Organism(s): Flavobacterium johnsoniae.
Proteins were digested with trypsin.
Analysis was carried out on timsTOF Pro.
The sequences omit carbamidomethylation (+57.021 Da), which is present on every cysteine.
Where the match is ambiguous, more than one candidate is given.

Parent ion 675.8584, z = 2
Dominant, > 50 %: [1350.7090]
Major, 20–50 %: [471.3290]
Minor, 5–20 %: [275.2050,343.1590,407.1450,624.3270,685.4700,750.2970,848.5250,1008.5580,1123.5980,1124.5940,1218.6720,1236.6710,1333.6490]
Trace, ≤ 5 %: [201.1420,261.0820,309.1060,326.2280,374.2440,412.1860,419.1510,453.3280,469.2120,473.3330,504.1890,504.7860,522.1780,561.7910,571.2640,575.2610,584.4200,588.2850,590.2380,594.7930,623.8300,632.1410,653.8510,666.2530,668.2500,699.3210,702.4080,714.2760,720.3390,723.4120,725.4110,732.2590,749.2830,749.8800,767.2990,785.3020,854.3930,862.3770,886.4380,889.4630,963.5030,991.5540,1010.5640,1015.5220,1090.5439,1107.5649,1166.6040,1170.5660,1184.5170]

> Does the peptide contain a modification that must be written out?
No, there is none to report.

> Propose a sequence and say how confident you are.
  NLDCYTIPVKK	99%

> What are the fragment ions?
{"y2": 275.2050, "b3": 343.1590, "y4": 471.3290, "y8^2": 504.7860, "y5": 584.4200, "b5": 666.2530, "y6": 685.4700, "b6-18": 749.2830, "b6": 767.2990, "y7": 848.5250, "b7-18": 862.3770, "y8": 1008.5580, "y9": 1123.5980, "y9+i": 1124.5940, "y10-18": 1218.6720, "y10": 1236.6710, "precursor": 1350.7090}